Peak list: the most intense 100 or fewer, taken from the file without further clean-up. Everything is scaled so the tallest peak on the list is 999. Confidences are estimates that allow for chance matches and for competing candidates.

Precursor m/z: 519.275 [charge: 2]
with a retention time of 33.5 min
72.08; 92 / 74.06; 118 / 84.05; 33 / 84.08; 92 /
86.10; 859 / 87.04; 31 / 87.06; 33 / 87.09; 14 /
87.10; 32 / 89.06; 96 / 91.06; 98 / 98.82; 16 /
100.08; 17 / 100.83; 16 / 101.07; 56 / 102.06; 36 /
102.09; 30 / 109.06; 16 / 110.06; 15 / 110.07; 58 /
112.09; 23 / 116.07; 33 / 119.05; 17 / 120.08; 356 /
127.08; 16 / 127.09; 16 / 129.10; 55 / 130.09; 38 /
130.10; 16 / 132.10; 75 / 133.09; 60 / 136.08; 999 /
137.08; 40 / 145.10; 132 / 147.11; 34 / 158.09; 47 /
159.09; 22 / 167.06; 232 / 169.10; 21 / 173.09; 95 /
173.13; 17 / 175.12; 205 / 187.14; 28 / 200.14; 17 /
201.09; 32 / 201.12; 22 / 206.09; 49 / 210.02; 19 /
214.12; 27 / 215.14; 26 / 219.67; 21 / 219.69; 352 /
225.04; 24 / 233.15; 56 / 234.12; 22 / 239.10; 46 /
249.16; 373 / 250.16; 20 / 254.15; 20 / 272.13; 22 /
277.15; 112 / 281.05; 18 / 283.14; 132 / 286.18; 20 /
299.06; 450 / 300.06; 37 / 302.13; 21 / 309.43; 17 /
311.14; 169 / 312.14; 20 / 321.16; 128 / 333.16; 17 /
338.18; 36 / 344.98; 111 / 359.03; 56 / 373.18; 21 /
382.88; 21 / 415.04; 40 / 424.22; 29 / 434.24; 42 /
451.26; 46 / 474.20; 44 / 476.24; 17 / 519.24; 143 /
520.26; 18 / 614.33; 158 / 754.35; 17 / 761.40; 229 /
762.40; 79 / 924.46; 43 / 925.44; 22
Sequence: LYFYLYR
Estimated confidence: high
Modifications: none
Formula: C54H72N10O11
Explained intensity: 54%
Cleavages seen: 6 of 6
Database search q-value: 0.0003
Source protein: Vacuolar protein sorting-associated protein 9, putative (PF3D7_0815800, Q8IAZ5)
Precursor neutral mass: 1036.535 Da
Order taken from the database: none
Annotation: L/I immonium at 86.10, R-17 immonium at 112.09, F immonium at 120.08, Y immonium at 136.08, Y immonium 13C at 137.08, y1-17 at 158.09, y1 at 175.12, a2 at 249.16, a2 13C at 250.16, b2 at 277.15, int(YF-28) at 283.14, int(YF) at 311.14, int(YF) 13C at 312.14, y2-17 at 321.16, y2 at 338.18, b3 at 424.22, y3-17 at 434.24, y3 at 451.26, int(YFY) at 474.20, y4 at 614.33, y5 at 761.40, y5 13C at 762.40, y6 at 924.46

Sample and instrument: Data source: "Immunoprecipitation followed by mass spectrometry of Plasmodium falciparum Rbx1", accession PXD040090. Species: Plasmodium falciparum 3D7. Sample conditions: genotype: episomal PfRbx1-myc expression; treatment: Myc-Trap immunoprecipitation; extract: anti-Myc immunoprecipitate eluate. Enzymatic digestion was performed using trypsin. Which instrument and fragmentation? Q Exactive HF and HCD.